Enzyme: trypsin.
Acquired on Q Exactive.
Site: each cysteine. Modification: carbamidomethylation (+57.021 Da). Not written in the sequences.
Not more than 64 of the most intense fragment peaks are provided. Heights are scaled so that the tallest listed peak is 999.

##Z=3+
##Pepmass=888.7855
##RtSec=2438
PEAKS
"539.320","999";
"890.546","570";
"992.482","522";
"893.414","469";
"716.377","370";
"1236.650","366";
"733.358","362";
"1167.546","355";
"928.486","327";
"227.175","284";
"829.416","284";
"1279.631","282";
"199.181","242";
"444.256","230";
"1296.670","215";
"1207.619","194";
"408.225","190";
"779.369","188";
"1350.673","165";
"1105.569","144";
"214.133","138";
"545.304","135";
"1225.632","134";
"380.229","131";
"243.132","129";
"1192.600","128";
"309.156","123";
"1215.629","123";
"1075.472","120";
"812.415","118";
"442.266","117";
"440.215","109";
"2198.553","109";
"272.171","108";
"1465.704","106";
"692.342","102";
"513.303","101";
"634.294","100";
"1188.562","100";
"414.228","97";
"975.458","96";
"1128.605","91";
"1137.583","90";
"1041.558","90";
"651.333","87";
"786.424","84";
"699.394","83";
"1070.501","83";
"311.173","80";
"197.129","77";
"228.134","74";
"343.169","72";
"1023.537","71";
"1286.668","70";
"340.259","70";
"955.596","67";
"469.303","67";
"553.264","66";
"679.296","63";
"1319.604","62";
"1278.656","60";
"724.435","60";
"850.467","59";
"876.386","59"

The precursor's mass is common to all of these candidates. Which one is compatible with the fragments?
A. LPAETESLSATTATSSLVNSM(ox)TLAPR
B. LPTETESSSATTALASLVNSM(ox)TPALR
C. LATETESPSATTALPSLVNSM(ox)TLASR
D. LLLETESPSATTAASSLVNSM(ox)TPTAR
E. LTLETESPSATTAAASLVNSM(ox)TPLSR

D, sequence LLLETESPSATTAASSLVNSM(ox)TPTAR. b and y ions matched: 1 for A, 0 for B, 0 for C, 15 for D and 0 for E.

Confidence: very high
Ions assigned:
* 444.256 = y4
* 545.304 = y5
* 692.342 = y6
* 779.369 = y7
* 893.414 = y8
* 992.482 = y9
* 1105.569 = y10
* 1192.600 = y11
* 1279.631 = y12
* 1350.673 = y13
* 227.175 = b2
* 340.259 = b3
* 469.303 = b4
* 699.394 = b6
* 786.424 = b7
* 829.416 = y8-CH4SO
* 876.386 = y8-NH3
* 928.486 = y9-CH4SO
* 975.458 = y9-NH3
* 1128.605 = y11-CH4SO
* 1215.629 = y12-CH4SO
* 1286.668 = y13-CH4SO
* 1023.537 = b10-H2O
* 1225.632 = b12-H2O
* 1296.670 = b13-H2O
* 199.181 = a2